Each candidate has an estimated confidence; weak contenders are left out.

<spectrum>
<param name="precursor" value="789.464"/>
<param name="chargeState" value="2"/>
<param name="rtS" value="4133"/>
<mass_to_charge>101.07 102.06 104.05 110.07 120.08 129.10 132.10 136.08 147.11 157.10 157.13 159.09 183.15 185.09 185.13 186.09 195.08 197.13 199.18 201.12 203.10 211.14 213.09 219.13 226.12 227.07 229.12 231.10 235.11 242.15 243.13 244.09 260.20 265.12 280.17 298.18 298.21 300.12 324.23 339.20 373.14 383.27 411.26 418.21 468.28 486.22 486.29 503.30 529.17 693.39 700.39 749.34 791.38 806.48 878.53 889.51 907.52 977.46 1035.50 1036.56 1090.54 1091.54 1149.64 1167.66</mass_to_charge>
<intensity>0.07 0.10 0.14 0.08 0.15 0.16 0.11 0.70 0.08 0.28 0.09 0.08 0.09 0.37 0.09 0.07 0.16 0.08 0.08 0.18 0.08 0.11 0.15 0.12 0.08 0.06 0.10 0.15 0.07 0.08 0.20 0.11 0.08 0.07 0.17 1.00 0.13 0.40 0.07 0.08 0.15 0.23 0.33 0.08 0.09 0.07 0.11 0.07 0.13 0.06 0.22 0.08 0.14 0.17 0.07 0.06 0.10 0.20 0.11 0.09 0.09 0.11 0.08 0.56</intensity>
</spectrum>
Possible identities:
1. SPLLPLKEPQLTEL | medium, 70%
Peaks accounted for:
m/z 101.07: immonium Q
m/z 102.06: immonium E
m/z 132.10: y1+
m/z 157.10: a2+
m/z 185.09: b2+
m/z 243.13: y2-H2O+
m/z 280.17: b3-H2O+
m/z 298.18: b3+
m/z 324.23: internal PLL
m/z 339.20: internal PQL
m/z 383.27: a4+
m/z 411.26: b4+
m/z 468.28: internal PLKE
m/z 693.39: internal PLKEPQ
m/z 700.39: y6+
m/z 878.53: b8+
m/z 1149.64: y10-H2O+
m/z 1167.66: y10+

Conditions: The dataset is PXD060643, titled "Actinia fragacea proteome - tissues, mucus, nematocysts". The biological material was derived from Actinia fragacea. Sample conditions: extract: SDT buffer protein extract, trypsin digest. The peptides come from proteins digested with trypsin. Setup: Q Exactive HF, HCD.